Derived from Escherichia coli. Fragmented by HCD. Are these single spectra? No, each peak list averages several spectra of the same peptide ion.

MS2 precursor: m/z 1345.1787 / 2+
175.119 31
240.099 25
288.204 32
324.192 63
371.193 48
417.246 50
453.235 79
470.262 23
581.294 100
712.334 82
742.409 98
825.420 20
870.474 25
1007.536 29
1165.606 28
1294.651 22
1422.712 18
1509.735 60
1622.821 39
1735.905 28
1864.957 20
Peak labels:
y1+ 175.119
y2+ 288.204
y3+ 417.246
y6+ 742.409
y7+ 870.474
y8+ 1007.536
y10+ 1165.606
y11+ 1294.651
y12+ 1422.712
y13+ 1509.735
y14+ 1622.821
y15+ 1735.905
y16+ 1864.957
b3+ 324.192
b4+ 453.235
b5+ 581.294
b6+ 712.334
b7+ 825.420
int(LEQ) 371.193
int(VLEQ) 470.262
Ranking:
1. Q(-17.03)VLEQMLELLSQESAHQPLDEIR (confidence 99%)
Modifications: cyclisation to pyroglutamate on Q1
Elemental formula: C116H189N31O40S
Calculated mass: 2688.3429 Da
Share of listed intensity explained: 97%
Protein's organism: Escherichia coli
Stretches of unproven order: Q1-L3, S14-A15, P18-D20